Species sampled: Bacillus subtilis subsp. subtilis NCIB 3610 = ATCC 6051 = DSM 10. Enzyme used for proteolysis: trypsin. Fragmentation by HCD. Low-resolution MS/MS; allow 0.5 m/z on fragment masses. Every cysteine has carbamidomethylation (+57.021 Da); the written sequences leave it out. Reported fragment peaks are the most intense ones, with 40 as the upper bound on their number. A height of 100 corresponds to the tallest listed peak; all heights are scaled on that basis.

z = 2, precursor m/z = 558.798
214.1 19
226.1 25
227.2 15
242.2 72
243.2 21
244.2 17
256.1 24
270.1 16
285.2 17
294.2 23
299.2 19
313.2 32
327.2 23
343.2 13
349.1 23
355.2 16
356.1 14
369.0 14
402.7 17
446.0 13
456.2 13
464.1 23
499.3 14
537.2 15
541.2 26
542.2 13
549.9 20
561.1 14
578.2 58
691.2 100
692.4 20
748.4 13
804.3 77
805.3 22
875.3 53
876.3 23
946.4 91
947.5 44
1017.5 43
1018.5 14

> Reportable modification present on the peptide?
No, there is none to report.

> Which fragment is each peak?
349.1 [y3]; 464.1 [y4]; 578.2 [y5]; 691.2 [y6]; 804.3 [y7]; 402.7 [y7^2+]; 875.3 [y8]; 946.4 [y9]; 1017.5 [y10]; 242.2 [b3]; 313.2 [b4]; 561.1 [y5-NH3]; 214.1 [a3]; 285.2 [a4]; 549.9 [p-H2O^2+]; 692.4 [y6 13C]; 805.3 [y7 13C]; 876.3 [y8 13C]; 947.5 [y9 13C]; 1018.5 [y10 13C]

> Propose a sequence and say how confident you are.
VAAALLNDSDK
Est. probability: 0.99